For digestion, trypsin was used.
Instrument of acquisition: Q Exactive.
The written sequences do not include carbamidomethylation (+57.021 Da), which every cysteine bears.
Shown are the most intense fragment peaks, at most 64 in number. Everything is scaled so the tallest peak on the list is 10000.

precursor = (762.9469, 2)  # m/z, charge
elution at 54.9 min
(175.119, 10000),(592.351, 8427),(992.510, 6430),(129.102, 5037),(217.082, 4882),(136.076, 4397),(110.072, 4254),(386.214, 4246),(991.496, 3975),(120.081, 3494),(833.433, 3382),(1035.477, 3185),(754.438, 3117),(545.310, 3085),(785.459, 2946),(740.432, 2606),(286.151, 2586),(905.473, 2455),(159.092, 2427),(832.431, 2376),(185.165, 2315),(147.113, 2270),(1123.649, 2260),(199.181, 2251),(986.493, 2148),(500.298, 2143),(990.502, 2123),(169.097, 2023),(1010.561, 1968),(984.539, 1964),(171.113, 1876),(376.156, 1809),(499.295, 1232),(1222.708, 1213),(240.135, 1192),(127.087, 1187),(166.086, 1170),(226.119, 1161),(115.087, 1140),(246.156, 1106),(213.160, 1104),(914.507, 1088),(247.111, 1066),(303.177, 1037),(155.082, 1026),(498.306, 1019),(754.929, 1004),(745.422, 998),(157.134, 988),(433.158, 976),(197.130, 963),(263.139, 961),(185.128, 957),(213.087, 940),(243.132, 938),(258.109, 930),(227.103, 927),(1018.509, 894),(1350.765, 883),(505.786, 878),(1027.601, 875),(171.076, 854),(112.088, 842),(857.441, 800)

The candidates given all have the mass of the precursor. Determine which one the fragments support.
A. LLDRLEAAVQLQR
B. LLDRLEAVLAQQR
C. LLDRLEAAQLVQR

Chosen: C (LLDRLEAAQLVQR).

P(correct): 99%
Peaks accounted for:
175.119  y1
303.177  y2
785.459  y7
914.507  y8
1027.601  y9
592.351  y10++
498.306  b4
740.432  b6
1010.561  b9
505.786  b9++
1123.649  b10
1222.708  b11
1350.765  b12
286.151  y2-NH3
199.181  a2
754.438  precursor-NH3++
112.088  immonium R-NH3
Looks chimeric with: TDTDVSAGFELPGGR, charge 2, m/z 761.36; its peaks: b2 217.082, y4 386.214, b4 433.158, y8 832.431, y10 990.502